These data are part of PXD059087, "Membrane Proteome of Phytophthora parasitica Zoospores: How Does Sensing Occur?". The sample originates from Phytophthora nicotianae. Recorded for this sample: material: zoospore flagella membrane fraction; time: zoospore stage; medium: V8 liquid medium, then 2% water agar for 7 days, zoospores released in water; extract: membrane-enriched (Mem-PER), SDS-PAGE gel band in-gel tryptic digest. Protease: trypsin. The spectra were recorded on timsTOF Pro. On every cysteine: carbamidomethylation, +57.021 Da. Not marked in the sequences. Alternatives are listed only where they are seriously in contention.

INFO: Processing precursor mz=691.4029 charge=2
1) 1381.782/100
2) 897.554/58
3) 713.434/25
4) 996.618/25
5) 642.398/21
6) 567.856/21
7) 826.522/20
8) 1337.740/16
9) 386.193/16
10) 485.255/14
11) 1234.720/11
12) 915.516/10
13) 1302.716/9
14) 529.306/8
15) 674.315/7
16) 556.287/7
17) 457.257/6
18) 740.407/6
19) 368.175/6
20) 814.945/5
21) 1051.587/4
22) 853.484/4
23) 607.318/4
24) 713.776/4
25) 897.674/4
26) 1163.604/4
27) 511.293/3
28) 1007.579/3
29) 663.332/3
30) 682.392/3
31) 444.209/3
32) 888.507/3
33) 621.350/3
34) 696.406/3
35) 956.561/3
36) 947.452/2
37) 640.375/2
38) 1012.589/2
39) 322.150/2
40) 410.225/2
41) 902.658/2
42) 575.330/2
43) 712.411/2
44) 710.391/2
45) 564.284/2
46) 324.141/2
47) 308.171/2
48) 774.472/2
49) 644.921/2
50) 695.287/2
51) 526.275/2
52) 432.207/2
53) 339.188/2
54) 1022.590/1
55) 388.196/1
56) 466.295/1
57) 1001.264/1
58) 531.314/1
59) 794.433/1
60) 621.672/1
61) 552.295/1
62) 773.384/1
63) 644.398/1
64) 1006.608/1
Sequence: FTHVALALPTVGR 0.99
Molecular formula: C64H104N18O16 | Observed mass: 1380.791 Da | Order not fixed by the main ion series: T2-H3, P9-T10, V11-R13
What each peak is:
1) 1381.782/100 unassigned
2) 897.554/58 y9+
3) 713.434/25 y7+
4) 996.618/25 y10+
5) 642.398/21 y6+
6) 567.856/21 unassigned
7) 826.522/20 y8+
8) 1337.740/16 unassigned
9) 386.193/16 unassigned
10) 485.255/14 b4+
11) 1234.720/11 y12+
12) 915.516/10 unassigned
13) 1302.716/9 unassigned
14) 529.306/8 y5+
15) 674.315/7 unassigned
16) 556.287/7 b5+
17) 457.257/6 a4+
18) 740.407/6 b7+
19) 368.175/6 b3-H2O+
20) 814.945/5 unassigned
21) 1051.587/4 b10+
22) 853.484/4 b8+
23) 607.318/4 unassigned
24) 713.776/4 unassigned
25) 897.674/4 unassigned
26) 1163.604/4 unassigned
27) 511.293/3 y5-H2O+
28) 1007.579/3 unassigned
29) 663.332/3 unassigned
30) 682.392/3 prec-H2O++
31) 444.209/3 unassigned
32) 888.507/3 unassigned
33) 621.350/3 unassigned
34) 696.406/3 y7-NH3+
35) 956.561/3 unassigned
36) 947.452/2 unassigned
37) 640.375/2 unassigned
38) 1012.589/2 unassigned
39) 322.150/2 unassigned
40) 410.225/2 unassigned
41) 902.658/2 unassigned
42) 575.330/2 unassigned
43) 712.411/2 a7+
44) 710.391/2 unassigned
45) 564.284/2 unassigned
46) 324.141/2 unassigned
47) 308.171/2 int HVA
48) 774.472/2 unassigned
49) 644.921/2 unassigned
50) 695.287/2 unassigned
51) 526.275/2 unassigned
52) 432.207/2 unassigned
53) 339.188/2 unassigned
54) 1022.590/1 unassigned
55) 388.196/1 unassigned
56) 466.295/1 unassigned
57) 1001.264/1 unassigned
58) 531.314/1 unassigned
59) 794.433/1 unassigned
60) 621.672/1 unassigned
61) 552.295/1 unassigned
62) 773.384/1 unassigned
63) 644.398/1 unassigned
64) 1006.608/1 unassigned